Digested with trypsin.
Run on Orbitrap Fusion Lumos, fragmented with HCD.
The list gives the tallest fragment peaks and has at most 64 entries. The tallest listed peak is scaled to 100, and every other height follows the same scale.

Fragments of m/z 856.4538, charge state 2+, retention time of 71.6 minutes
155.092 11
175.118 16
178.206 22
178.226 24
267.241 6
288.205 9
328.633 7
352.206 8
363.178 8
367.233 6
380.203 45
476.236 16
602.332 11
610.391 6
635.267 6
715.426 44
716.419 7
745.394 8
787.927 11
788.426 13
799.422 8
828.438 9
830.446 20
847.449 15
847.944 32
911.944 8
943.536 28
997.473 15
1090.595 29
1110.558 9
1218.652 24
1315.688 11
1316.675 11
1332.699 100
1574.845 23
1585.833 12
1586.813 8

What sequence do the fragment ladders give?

A precursor at m/z 856.4538 with charge 2+ means a neutral mass of 1710.893 Da.

y series from the C-terminal end, starting value H2O + H+ (19.018):
y1 175.118: +156.100 = R
y2 288.205: +113.087 = L/I
y4 602.332: +314.127 = a gap that may be Q + W (this step gives no order)
y5 715.426: +113.094 = L/I
y6 830.446: +115.020 = D
y7 943.536: +113.090 = L/I
y8 1090.595: +147.059 = F
y9 1218.652: +128.057 = Q
y10 1332.699: +114.047 = N
y(n) 1574.845: +242.146 = a gap that may be E + L/I, or K + N (this step gives no order)
The last y ion falls 137.06 short of MH+, which corresponds to H

The b-ion series, read from the N-terminus, with a start of 1.007 (one proton):
b(n) 380.203: +379.196 = a gap, not read here
b(n) 997.473: +617.270 = a gap, not read here
b(n) 1110.558: +113.085 = L/I

Partial sequence: H{242.146}NQFLDL{314.127}LR. Any L could be I.

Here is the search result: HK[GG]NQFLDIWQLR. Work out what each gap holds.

- K[GG]: calculated 242.138, observed 242.146
- WQ: calculated 314.138, observed 314.127
Calculated mass 1710.895 Da; observed 1710.893 Da.

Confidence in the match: 99%
Fragment annotation: y1 = 175.118 | y2 = 288.205 | a2 = 352.206 | b2-NH3 = 363.178 | b2 = 380.203 | b3-H2O = 476.236 | y4 = 602.332 | y5 = 715.426 | y11++ = 787.927 | y11++ isotope = 788.426 | y6 = 830.446 | prec-H2O++ = 847.449 | prec-NH3++ = 847.944 | y7 = 943.536 | b7 = 997.473 | y8 = 1090.595 | b8 = 1110.558 | y9 = 1218.652 | y10-NH3 = 1315.688 | y10 = 1332.699 | y11 = 1574.845